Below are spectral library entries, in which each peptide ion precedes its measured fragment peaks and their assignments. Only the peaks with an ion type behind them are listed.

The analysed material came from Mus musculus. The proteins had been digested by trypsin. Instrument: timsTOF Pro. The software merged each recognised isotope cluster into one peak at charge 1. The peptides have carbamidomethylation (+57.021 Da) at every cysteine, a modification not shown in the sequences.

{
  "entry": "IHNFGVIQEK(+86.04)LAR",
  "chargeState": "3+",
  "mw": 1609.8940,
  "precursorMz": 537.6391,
  "mz_values": [246.157,251.150,359.240,365.194,406.735,418.209,472.238,512.261,569.284,573.372,640.355,668.352,684.399,702.414,718.899,753.444,781.436,812.458,813.448,830.474,881.501,892.476,909.495,926.527,943.559,1010.545,1025.596,1038.535,1224.673,1246.707,1252.670,1348.735,1360.752,1365.752,1610.903],
  "intensity_values": [16,18,105,10,15,18,12,34,169,210,61,999,46,590,20,28,432,21,171,746,19,19,186,26,251,11,15,83,33,13,131,19,12,73,325],
  "assignment": ["y2","b2","y3","b3","y6-H2O²⁺","internal-NFGV","internal-QEK(+86.04)","b4","b5","y4","a6","b6","y5-H2O","y5","b12²⁺","a7","b7","y6-H2O","y6-NH3","y6","a8","b8-NH3","b8","y7-NH3","y7","a9","y8-NH3","b9","a10","y10","b10","b11-NH3","y11","b11","prec"]
}
Confidence: 90%